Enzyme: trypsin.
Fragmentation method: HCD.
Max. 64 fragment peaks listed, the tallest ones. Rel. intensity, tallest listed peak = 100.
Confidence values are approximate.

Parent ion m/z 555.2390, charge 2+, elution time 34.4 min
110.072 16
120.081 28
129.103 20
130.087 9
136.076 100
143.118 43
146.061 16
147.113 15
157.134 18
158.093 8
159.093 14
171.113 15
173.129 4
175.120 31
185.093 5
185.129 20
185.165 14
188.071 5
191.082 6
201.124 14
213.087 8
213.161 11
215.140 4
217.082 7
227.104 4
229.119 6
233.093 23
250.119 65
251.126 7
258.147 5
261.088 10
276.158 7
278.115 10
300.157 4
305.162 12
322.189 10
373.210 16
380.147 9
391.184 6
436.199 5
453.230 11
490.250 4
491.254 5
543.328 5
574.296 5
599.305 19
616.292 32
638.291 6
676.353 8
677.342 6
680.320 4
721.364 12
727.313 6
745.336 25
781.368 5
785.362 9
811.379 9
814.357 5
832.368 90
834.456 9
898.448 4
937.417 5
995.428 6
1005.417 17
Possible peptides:
* NYSEYMFR (0.99)
Modifications: none | Chemical formula: C50H68N12O15S | Precursor mass error: -1.2 ppm | Intensity explained: 50% | Neutral mass: 1108.463 Da
Interpreted peaks: 120.08 = immonium F, 136.08 = immonium Y, 158.09 = y1-17, 175.12 = y1, 217.08 = internal SE, 250.12 = a2, 261.09 = b2-17, 278.12 = b2, 305.16 = y2-17, 322.19 = y2, 380.15 = internal YSE, 436.20 = y3-17, 453.23 = y3, 616.29 = y4, 745.34 = y5, 814.36 = y6-18, 832.37 = y6, 995.43 = y7